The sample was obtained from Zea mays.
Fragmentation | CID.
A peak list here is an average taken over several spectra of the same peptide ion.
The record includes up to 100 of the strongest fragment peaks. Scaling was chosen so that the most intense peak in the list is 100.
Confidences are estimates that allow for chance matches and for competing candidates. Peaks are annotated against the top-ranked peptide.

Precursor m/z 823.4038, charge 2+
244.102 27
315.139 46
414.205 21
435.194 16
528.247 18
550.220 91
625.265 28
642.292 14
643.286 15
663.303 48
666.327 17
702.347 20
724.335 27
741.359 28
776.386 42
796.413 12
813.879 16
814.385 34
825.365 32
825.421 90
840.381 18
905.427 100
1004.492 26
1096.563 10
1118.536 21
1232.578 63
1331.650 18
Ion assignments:
- b2, 244.102
- b3, 315.139
- b4, 414.205
- y3, 435.194
- b5, 528.247
- y4, 550.220
- b6-NH3, 625.265
- b6, 642.292
- y5, 663.303
- y11++, 666.327
- b7-NH3, 724.335
- b7, 741.359
- y6, 776.386
- p-H2O++, 814.385
- y7, 905.427
- y8, 1004.492
- b10, 1096.563
- y9, 1118.536
- y10, 1232.578
- y11, 1331.650
Possible identities:
1) GWAVNNVELIDQC(+57.02)K - very high
Theoretical neutral mass: 1644.7930 Da